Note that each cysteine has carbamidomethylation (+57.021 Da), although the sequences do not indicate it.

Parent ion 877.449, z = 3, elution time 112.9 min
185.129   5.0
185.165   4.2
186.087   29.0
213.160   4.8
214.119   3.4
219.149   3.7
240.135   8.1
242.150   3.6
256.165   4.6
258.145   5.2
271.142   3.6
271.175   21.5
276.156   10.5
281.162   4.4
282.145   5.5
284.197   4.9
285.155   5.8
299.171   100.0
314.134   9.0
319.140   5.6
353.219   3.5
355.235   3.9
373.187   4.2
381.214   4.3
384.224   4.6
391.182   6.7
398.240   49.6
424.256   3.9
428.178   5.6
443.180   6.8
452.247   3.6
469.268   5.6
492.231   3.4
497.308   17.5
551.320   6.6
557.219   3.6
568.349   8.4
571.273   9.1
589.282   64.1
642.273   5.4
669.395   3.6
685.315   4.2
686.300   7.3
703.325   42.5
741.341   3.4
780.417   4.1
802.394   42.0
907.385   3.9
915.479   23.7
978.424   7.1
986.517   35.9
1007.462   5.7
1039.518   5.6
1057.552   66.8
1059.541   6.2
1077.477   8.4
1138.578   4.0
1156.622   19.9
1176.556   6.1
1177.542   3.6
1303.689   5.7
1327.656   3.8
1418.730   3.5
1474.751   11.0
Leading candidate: NALVVATEDGSVGNFVAAIVNPTDEK
Chance of being right: 99%
Chemical formula: C114H184N30O41 | Intensity explained: 87% | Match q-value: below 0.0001 | Measured neutral mass: 2629.325 Da | Residues the ladder does not order: N1-A2, E8-V12, G13-N14, E25-K26
Labelled peaks: y2 276.156, y3 391.182, y4 492.231, y5 589.282, y6 703.325, y7 802.394, y8 915.479, y9 986.517, y10 1057.552, y11 1156.622, y12 1303.689, y14 1474.751, b2 186.087, b3 299.171, b4 398.240, b5 497.308, b6 568.349, b7 669.395, b14 1327.656, y2-H2O 258.145, y5-H2O 571.273, y6-H2O 685.315, y6-NH3 686.300, b3-H2O 281.162, b3-NH3 282.145, b4-NH3 381.214, b6-NH3 551.320, b12-H2O 1138.578, a3 271.175, internal-AL 185.129, internal-LV-CO 185.165, internal-LV 213.160, internal-VN 214.119, internal-VAA 242.150, internal-AAI 256.165, internal-VGN 271.142, internal-ALV 284.197, internal-PTD 314.134, internal-GNF 319.140, internal-VAAI 355.235, internal-IVNP 424.256, internal-NPTD 428.178, internal-PTDE 443.180

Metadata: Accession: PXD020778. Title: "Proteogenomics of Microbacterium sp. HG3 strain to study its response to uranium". Species sampled: Microbacterium sp. Sample details: strain: HG3. Enzyme used for proteolysis: trypsin. Run on Q Exactive HF.